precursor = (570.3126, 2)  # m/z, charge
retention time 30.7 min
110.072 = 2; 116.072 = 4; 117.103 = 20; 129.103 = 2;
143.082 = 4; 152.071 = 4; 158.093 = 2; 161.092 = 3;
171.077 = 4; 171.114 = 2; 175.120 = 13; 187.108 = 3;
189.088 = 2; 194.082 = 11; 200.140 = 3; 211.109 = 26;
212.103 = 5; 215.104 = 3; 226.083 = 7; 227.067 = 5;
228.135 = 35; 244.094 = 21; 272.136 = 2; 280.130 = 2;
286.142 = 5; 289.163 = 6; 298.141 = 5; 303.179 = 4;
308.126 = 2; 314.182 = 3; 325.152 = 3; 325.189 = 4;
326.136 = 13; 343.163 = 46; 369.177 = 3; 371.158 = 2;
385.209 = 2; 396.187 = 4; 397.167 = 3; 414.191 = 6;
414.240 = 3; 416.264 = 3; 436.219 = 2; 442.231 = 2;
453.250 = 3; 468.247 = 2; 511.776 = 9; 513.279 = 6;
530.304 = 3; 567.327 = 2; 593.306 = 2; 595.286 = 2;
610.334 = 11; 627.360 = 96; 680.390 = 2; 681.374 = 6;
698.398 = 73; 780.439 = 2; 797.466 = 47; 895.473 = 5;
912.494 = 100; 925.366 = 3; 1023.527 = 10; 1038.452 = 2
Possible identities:
#1 VQDVAPNLQR (confident)
Modified residues: none; Theoretical neutral mass: 1138.6095 Da; Cleavages seen: 8 of 9; Taxon: Homo sapiens; Order not shown by the fragments: V1-Q2
Assigned peaks:
175.120,y1
303.179,y2
416.264,y3
530.304,y4
627.360,y5
314.182,y5^2+
698.398,y6
797.466,y7
912.494,y8
228.135,b2
343.163,b3
442.231,b4
158.093,y1-NH3
513.279,y4-NH3
610.334,y5-NH3
681.374,y6-NH3
780.439,y7-NH3
895.473,y8-NH3
1023.527,y9-NH3
511.776,y9-H2O^2+
211.109,b2-NH3
325.152,b3-H2O
326.136,b3-NH3
200.140,a2
414.240,a4
171.114,internal VA
187.108,internal DV-CO
212.103,internal PN
215.104,internal DV
244.094,internal QD
286.142,internal DVA
325.189,internal PNL
453.250,internal PNLQ

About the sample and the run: The biological source of the sample is Homo sapiens. Fragmentation type: HCD.